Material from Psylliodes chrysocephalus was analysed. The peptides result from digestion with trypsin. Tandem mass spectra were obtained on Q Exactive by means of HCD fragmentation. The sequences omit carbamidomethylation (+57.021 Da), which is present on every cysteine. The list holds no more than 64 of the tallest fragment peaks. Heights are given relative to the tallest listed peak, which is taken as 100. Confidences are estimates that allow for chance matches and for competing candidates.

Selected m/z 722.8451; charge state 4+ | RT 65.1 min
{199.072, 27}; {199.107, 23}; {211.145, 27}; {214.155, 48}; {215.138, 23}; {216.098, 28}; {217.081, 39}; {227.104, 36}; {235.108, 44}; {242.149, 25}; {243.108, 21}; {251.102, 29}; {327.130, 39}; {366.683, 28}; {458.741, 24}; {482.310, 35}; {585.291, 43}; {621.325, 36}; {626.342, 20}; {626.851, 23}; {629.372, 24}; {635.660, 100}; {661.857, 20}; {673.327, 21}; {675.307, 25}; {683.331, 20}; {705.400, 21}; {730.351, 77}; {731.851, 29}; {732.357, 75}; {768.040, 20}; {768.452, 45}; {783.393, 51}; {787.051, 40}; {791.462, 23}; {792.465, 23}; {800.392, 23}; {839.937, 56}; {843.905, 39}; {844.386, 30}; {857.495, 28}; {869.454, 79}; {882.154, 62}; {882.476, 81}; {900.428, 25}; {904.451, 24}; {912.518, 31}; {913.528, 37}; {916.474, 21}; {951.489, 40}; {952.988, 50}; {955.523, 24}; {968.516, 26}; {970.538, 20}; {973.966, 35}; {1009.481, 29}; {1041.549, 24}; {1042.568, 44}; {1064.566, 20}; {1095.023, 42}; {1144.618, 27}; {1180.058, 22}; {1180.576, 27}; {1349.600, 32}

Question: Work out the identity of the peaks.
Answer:
ion	m/z
y19+++	730.351
y5	732.357
y4	585.291
y19++	1095.023
y21+++	787.051
b4-H2O	327.130
y14++	843.905
y16++	973.966
y11	1349.600
y17++	1009.481
y12++	731.851
y5++	366.683
b3	216.098
y11++	675.307
y15++	900.428
y7++	458.741
y13++	800.392
y21++	1180.058
y17+++	673.327
GQG internal	243.108
y7	916.474
y20+++	768.040

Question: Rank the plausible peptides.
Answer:
1. GASEGQGLGNAFLSHISACDAIFHLCR (firm)

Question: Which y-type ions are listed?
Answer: y4, y5, y7, y11, y12, y13, y14, y15, y16, y17, y19, y20 and y21.

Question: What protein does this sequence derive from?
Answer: Obg-like ATPase 1 (PSYICH_LOCUS1625, A0A9P0G7E7), residues 98 to 124.

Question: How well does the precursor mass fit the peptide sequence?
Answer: Since the calculated m/z is 722.8446, the error works out to +0.7 ppm.

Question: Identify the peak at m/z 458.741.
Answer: Ion: y7++. m/z: 458.741. Corresponds to the last 7 residues (AIFHLCR), charge 2+.